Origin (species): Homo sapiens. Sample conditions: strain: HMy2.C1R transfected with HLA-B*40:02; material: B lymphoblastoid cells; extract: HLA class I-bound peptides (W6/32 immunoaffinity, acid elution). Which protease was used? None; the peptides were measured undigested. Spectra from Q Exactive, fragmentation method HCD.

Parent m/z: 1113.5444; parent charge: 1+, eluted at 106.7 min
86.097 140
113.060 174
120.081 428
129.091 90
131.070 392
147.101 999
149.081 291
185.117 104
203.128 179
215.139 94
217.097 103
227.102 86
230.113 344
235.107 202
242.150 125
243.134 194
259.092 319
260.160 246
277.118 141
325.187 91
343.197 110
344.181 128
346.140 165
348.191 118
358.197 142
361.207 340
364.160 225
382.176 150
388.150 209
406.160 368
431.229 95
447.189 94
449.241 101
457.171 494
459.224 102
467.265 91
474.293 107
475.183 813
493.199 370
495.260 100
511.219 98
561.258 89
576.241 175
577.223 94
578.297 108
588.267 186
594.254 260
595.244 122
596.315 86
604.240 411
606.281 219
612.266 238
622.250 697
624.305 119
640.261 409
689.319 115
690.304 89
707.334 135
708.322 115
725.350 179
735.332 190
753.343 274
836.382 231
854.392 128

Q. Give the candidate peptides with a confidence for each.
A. EEFSFITQL
Certainty: 99%
Lower-ranked matches: nothing close

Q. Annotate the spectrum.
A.
260.160	y2
361.207	y3
474.293	y4
259.092	b2
406.160	b3
640.261	b5
753.343	b6
854.392	b7
242.150	y2-H2O
343.197	y3-H2O
475.183	b4-H2O
622.250	b5-H2O
735.332	b6-H2O
836.382	b7-H2O
612.266	a5
725.350	a6
348.191	int(SFI)
382.176	int(FSF)
449.241	int(SFIT)
495.260	int(FSFI)
511.219	int(EFSF)
86.097	L/I immonium
120.081	F immonium

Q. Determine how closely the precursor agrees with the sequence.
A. Theoretical m/z 1113.5463; mass error -1.7 ppm.

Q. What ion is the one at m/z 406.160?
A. Ion: b3. m/z: 406.160. Corresponds to the first 3 residues (EEF), charge 1+.

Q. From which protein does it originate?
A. Sphingomyelin phosphodiesterase 3 (SMPD3, Q9NY59), residues 625 to 633.